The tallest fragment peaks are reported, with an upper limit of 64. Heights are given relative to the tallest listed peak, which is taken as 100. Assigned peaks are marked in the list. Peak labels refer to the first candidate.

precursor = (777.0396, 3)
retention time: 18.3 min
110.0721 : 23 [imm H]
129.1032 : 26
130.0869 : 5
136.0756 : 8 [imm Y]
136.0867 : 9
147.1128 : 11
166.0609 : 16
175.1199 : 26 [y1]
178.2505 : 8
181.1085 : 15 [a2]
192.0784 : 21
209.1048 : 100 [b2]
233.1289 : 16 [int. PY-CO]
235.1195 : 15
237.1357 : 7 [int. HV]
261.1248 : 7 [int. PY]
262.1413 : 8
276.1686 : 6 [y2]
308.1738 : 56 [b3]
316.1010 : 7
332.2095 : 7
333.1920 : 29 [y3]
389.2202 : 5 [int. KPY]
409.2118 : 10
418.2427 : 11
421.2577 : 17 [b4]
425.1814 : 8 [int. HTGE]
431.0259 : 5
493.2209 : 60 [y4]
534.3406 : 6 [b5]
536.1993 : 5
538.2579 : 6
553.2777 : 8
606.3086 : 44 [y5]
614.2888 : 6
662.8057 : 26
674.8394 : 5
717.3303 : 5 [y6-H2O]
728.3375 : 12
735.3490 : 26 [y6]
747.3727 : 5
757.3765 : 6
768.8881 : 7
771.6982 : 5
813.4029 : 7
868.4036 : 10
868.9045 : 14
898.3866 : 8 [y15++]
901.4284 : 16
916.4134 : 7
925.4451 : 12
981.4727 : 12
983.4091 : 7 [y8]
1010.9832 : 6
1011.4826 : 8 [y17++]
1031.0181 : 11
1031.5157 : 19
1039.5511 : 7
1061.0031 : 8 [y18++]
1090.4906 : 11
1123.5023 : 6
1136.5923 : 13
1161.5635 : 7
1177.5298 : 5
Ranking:
1. AHVLIHTGEKPYPC(+47.98)EIC(+57.02)GTR	85%
PTMs: trioxidation on C14 and carbamidomethylation on C17; Chemical formula: C99H157N29O32S2; Theoretical neutral mass: 2328.0991 Da; Matched intensity: 55%; Cleavages seen: 11 of 19; From protein: B-cell lymphoma 6 protein (BCL6, P41182); Position in protein: 619-638; Precursor neutral mass: 2328.097 Da

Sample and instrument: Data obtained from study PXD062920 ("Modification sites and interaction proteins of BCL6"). The origin of the sample is Homo sapiens. The study maps post-translational modification sites of the transcriptional repressor BCL6 and identifies its interacting proteins. BCL6 immunocomplexes were separated by gel, and the BCL6 band was excised and analysed by mass spectrometry. Sample conditions: material: BCL6 immunocomplex gel band; extract: BCL6 immunoprecipitation, in-gel trypsin digest; treatment: bait: BCL6. Proteins were proteolysed with trypsin. Fragmentation by HCD; spectra measured on Orbitrap Fusion Lumos.